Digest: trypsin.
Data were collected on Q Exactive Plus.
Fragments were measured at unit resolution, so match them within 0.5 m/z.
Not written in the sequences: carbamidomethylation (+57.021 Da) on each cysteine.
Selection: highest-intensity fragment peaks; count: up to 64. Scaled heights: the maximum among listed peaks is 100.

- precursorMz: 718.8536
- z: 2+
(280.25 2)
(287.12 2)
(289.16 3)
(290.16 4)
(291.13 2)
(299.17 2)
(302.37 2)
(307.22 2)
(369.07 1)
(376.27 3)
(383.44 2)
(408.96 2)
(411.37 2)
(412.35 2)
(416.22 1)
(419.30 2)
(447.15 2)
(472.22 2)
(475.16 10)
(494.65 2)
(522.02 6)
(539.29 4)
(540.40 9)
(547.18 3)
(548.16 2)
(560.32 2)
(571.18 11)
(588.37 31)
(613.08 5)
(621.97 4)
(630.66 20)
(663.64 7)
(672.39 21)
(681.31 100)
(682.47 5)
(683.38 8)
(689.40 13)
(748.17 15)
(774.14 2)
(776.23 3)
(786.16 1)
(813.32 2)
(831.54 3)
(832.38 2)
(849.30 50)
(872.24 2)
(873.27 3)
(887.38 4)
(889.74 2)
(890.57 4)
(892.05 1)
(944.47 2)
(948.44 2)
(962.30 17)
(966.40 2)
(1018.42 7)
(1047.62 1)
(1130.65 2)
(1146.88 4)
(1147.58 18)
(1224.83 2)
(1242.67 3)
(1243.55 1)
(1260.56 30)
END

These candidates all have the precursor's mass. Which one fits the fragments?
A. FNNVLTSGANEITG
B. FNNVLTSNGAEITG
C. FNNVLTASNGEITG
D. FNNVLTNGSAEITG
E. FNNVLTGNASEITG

B. A count of matched b and y ions gives 13 for A, 15 for B, 12 for C, 12 for D and 12 for E.

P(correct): 99%
Annotated peaks: y3 at 290.16, y4 at 419.30, y6 at 547.18, y8 at 748.17, y9 at 849.30, y10 at 962.30, b3 at 376.27, b4 at 475.16, b5 at 588.37, b6 at 689.40, b7 at 776.23, b8 at 890.57, b10 at 1018.42, b11 at 1147.58, b12 at 1260.56, b5-NH3 at 571.18, b6-NH3 at 672.39, b8-NH3 at 873.27, b12-H2O at 1242.67, a5 at 560.32